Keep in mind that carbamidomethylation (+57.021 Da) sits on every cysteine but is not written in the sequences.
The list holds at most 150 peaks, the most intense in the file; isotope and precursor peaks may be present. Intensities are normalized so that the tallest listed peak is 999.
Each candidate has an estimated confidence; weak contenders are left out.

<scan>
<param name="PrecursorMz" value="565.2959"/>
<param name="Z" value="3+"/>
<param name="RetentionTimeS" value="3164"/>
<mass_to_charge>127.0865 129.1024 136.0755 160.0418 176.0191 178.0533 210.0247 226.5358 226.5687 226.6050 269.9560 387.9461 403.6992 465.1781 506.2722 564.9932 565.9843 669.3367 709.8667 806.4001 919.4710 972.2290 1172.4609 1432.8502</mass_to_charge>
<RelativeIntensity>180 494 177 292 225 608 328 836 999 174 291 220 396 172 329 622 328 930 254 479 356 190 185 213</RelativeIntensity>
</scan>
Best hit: KM(ox)GVETIIHYSFPR
Confidence: probable
Competing matches: none found
Molecular formula: C77H120N20O21S | Theoretical neutral mass: 1692.8658 Da | Precursor error: +0.1 ppm | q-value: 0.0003 | Taxon: Fervidobacterium changbaicum | Neutral mass: 1692.866 Da
Explained peaks:
ion	m/z
y5	669.3367
y6	806.4001
y6++	403.6992
y7	919.4710
y4	506.2722
y12++	709.8667
Imm-Y	136.0755

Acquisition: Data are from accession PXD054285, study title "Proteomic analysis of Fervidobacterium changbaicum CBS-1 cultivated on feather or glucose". The biological source of the sample is Fervidobacterium changbaicum. Recorded for this sample: strain: CBS-1; genome: CP026721. Proteins were subjected to digestion with trypsin. Measurements were performed with Orbitrap Exploris 480 as the instrument.